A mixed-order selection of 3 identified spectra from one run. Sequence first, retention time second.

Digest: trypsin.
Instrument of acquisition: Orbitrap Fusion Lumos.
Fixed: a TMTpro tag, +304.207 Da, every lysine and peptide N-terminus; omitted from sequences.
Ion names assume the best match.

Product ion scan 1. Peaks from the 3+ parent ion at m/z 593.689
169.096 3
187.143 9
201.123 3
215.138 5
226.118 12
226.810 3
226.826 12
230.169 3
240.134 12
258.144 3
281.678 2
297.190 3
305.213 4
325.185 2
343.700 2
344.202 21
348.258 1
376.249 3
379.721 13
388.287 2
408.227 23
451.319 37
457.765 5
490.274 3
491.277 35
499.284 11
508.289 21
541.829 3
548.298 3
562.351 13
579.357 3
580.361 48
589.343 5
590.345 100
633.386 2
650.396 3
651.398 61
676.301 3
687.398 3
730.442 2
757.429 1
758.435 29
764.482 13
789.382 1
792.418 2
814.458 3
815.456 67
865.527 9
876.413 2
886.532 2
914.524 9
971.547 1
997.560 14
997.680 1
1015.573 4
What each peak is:
mz,ion
451.319,y1+
580.361,y2+
651.398,y3+
764.482,y4+
865.527,y5+
376.249,b1+
491.277,b2+
590.345,b3+
687.398,b4+
758.435,b5+
815.456,b6+
914.524,b7+
1015.573,b8+
281.678,y2-H2O++
633.386,y3-H2O+
997.560,b8-H2O+
348.258,a1+
562.351,a3+
730.442,a5+
886.532,a7+
169.096,PA internal
187.143,TL-CO internal
201.123,VT internal
215.138,TL internal
226.118,PAG internal
240.134,GVT-H2O internal
258.144,GVT internal
325.185,VPAG internal
305.213,intact tag
Match: ADVPAGVTLAEK 0.99
Recorded at 64.6 min

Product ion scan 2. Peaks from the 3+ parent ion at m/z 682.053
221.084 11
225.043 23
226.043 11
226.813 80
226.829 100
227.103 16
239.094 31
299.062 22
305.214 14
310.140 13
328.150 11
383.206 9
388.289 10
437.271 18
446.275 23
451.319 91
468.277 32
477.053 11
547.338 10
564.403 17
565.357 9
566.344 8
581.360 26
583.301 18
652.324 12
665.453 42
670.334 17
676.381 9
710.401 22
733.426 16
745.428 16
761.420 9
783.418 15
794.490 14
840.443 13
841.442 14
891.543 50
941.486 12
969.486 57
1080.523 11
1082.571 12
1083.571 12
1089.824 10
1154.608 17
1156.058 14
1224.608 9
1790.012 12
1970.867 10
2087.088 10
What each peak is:
mz,ion
451.319,y1+
564.403,y2+
665.453,y3+
794.490,y4+
891.543,y5+
446.275,y5++
468.277,b1+
583.301,b2+
670.334,b3+
783.418,b4+
840.443,b5+
969.486,b6+
1082.571,b7+
437.271,y5-H2O++
652.324,b3-H2O+
941.486,a6+
676.381,p-NH3+++
227.103,PE internal
310.140,PET-H2O internal
328.150,PET internal
305.214,intact tag
841.442,b5+ iso1
1083.571,b7+ iso1
Match: YN[Deamidated]SLGELAPETLK 0.99
Recorded at 76.8 min

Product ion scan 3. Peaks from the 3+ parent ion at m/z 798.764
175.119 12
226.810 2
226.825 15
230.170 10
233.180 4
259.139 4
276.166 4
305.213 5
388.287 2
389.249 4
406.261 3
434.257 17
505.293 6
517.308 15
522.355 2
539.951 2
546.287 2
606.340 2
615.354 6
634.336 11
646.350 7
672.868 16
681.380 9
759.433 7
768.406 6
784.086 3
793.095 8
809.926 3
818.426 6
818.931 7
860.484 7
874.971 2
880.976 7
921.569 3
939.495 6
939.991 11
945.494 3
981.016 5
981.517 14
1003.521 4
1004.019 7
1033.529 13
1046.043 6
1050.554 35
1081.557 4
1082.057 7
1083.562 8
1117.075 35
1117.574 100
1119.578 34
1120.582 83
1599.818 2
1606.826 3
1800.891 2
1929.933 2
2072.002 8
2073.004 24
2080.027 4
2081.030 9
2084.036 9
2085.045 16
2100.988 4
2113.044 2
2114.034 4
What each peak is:
mz,ion
175.119,y1+
276.166,y2+
389.249,y3+
517.308,y4+
646.350,y5+
759.433,y6+
860.484,y7+
1050.554,y8+
880.976,y11++
945.494,y12++
981.016,y13++
434.257,b1+
505.293,b2+
634.336,b3+
615.354,b5++
672.868,b6++
818.426,b8++
874.971,b9++
939.495,b10++
1003.521,b11++
259.139,y2-NH3+
1033.529,y8-NH3+
406.261,a1+
606.340,a3+
793.095,p-NH3+++
305.213,intact tag
818.931,b8++ iso1
939.991,b10++ iso1
1004.019,b11++ iso1
Match: EAEYKDW[Trp->Kynurenin]TIEQITR 0.90
Recorded at 70.0 min